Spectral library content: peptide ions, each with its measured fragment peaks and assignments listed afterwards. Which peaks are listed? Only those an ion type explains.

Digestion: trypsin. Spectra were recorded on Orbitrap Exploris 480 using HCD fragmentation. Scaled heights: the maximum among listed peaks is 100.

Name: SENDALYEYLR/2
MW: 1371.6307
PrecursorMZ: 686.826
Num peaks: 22
102.055 5 E immonium
136.076 17 Y immonium
158.093 5 y1-NH3
175.120 34 y1
189.088 59 a2
217.083 41 b2
288.204 6 y2
301.115 18 internal NDA
414.200 5 internal NDAL
428.143 6 b4-H2O
446.153 10 b4
451.268 17 y3
500.163 6 b5-NH3
517.191 6 b5
580.311 29 y4
743.375 100 y5
856.460 73 y6
910.477 9 y7-NH3
927.497 50 y7
1042.525 26 y8
1139.540 8 y9-NH3
1156.568 46 y9
Probability correct: 0.99

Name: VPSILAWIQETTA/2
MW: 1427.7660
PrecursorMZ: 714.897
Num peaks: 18
101.071 58 Q immonium
102.055 54 E immonium
159.092 39 W immonium
169.134 42 a2
173.093 31 y2-H2O
191.103 100 y2
197.129 48 b2
256.166 14 a3
284.162 22 b3
369.251 14 a4
397.245 14 b4
510.330 26 b5
581.367 44 b6
739.454 26 a7
767.449 74 b7
880.533 36 b8
1008.589 18 b9
1137.638 13 b10
Probability correct: 0.99

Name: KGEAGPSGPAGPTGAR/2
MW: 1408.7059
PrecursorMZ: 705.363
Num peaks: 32
101.108 4 a1
175.119 38 y1
186.124 5 b2
226.119 100 internal AGP
242.114 4 internal GPS
258.109 3 internal GEA
283.141 55 internal GPAG
297.156 6 b3-H2O
315.167 13 b3
358.210 5 a4
368.194 3 b4-H2O
386.204 14 b4
404.227 4 y4
443.227 15 b5
484.253 9 y11++
501.279 4 y5
512.764 6 y12++
540.280 4 b6
558.302 9 y6
627.311 6 b7
641.314 4 y15++
684.334 5 b8
696.358 11 parent-H2O++
726.392 18 y8
783.414 20 y9
852.422 5 b10
870.445 10 y10
967.498 43 y11
1024.520 51 y12
1095.558 27 y13
1224.603 7 y14
1281.622 26 y15
Probability correct: 0.99

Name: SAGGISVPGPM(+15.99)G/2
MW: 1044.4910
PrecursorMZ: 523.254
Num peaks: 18
131.082 23 a2
159.077 17 b2
216.098 4 b3
223.075 4 y2
252.135 9 internal PGP
255.109 4 b4-H2O
256.130 7 y3-CH4SO
273.120 16 b4
320.128 26 y3
358.209 10 a5
377.150 10 y4
386.204 5 b5
399.171 14 internal PGPM(+15.99)
410.205 18 y5-CH4SO
455.226 3 b6-H2O
474.203 100 y5
573.273 5 y6
726.380 3 b9
Probability correct: 0.90
Other candidates: SAGGISVPGP(+15.99)MG [0.05]